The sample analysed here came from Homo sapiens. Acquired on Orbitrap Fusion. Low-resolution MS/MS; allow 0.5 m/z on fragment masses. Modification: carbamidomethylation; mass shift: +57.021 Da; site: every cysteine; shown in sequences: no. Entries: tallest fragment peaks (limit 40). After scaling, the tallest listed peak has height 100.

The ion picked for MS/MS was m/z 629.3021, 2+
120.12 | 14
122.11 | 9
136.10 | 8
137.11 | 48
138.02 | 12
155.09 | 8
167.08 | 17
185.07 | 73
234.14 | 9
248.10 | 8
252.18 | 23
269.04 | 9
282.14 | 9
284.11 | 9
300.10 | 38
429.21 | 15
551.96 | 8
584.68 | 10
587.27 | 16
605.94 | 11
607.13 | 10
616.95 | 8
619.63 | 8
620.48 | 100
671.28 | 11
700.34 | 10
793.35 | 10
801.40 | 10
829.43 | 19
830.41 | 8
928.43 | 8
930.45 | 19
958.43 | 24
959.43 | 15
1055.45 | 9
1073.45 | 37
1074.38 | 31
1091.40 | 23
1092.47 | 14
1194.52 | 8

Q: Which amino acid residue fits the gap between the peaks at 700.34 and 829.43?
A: The distance between the peaks is 129.09, which fits the residue mass of glutamate (E), 129.04.

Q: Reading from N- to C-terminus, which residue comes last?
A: Arginine, symbol R.

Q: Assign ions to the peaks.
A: {"620.48": "parent-H2O++", "185.07": "y1", "300.10": "y2", "1073.45": "b8", "1074.38": "b8 isotope", "958.43": "b7", "1091.40": "y8", "829.43": "b6", "930.45": "a7", "167.08": "y1-H2O", "587.27": "b4", "959.43": "b7 isotope", "429.21": "y3", "1092.47": "y8 isotope", "671.28": "y5", "700.34": "b5", "801.40": "a6", "282.14": "y2-H2O", "1055.45": "b8-H2O", "830.41": "b6 isotope", "928.43": "y7", "136.10": "imm Y"}

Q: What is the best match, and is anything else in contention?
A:
1. R(+10.01)YQEIEEDR(+10.01) (0.99)

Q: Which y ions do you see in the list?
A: y1, y2, y3, y5, y7 and y8.